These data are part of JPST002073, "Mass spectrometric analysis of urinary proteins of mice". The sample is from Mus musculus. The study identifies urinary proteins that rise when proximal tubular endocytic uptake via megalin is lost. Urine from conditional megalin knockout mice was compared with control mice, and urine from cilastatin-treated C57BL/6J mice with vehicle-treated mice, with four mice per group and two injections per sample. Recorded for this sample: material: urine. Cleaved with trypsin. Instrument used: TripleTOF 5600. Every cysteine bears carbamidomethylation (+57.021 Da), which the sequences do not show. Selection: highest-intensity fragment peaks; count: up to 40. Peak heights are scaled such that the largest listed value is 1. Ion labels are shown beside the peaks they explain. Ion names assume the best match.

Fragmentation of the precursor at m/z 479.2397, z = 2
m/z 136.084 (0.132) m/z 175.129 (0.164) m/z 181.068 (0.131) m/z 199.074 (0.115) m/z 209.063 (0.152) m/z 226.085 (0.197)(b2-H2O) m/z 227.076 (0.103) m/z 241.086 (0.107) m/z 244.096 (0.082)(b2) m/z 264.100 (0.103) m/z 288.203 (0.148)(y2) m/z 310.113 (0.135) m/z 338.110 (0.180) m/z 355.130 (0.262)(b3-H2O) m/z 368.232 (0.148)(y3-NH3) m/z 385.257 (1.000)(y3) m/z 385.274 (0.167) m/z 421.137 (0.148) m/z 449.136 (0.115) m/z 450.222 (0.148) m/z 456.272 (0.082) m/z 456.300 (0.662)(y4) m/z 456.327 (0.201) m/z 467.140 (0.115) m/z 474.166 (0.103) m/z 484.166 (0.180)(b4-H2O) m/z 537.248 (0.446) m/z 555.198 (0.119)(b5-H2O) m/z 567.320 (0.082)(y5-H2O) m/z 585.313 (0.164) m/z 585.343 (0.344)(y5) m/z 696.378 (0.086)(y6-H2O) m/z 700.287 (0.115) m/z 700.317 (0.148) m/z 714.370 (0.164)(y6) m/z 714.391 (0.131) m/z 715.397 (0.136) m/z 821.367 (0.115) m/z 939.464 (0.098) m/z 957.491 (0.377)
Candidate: ENEEAPLR (highly likely, 90%)
Modified residues: none
Calculated monoisotopic mass: 956.4563 Da
Intensity explained: 46%
Bond coverage: 5 of 7
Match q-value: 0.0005
Taxon: Mus musculus
Observed mass: 956.465 Da